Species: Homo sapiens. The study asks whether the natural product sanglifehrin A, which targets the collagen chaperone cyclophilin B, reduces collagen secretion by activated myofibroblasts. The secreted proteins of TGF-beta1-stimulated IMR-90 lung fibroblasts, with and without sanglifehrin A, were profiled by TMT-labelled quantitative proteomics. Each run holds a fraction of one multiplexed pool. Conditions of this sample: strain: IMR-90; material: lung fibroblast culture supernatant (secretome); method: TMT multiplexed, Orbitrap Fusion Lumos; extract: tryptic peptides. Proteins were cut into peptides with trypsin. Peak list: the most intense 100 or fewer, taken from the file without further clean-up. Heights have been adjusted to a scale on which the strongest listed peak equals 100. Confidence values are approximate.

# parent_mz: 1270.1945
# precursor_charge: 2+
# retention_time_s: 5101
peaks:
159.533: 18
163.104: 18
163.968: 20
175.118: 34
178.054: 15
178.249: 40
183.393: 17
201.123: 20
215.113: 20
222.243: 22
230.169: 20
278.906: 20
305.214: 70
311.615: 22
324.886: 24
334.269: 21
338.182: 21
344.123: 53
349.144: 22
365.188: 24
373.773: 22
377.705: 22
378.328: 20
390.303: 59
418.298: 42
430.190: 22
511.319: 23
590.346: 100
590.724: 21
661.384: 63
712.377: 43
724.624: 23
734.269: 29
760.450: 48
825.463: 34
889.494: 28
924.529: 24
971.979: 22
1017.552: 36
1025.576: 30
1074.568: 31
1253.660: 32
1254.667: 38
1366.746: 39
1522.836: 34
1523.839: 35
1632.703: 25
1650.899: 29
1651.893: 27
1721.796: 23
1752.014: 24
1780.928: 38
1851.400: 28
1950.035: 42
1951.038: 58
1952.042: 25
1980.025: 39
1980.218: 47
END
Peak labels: 175.118 is y1, 201.123 is TV internal, 215.113 is y2-NH3, 305.214 is cleaved tag, 390.303 is a1, 418.298 is b1, 590.346 is b3, 661.384 is b4, 712.377 is y6, 760.450 is b5, 825.463 is y7, 889.494 is b6, 924.529 is y8, 1017.552 is b7, 1025.576 is y9, 1074.568 is b8, 1253.660 is y11, 1254.667 is y11+i, 1366.746 is y12, 1522.836 is y14, 1523.839 is y14+i, 1650.899 is y15, 1651.893 is y15+i, 1950.035 is y18, 1951.038 is y18+i, 1952.042 is y18+2i
Possible sequences:
- [TMTpro]-LGDAVEQGVINNTVLGYFIGR (almost certain)
Mods: a TMTpro tag on the N-terminus | Formula: C108[13C]7H184N28[15N]2O34 | Precursor mass error: -0.9 ppm | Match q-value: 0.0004 | Precursor neutral mass: 2538.374 Da | Residues whose order the peaks leave open: G2-D3, G16-G20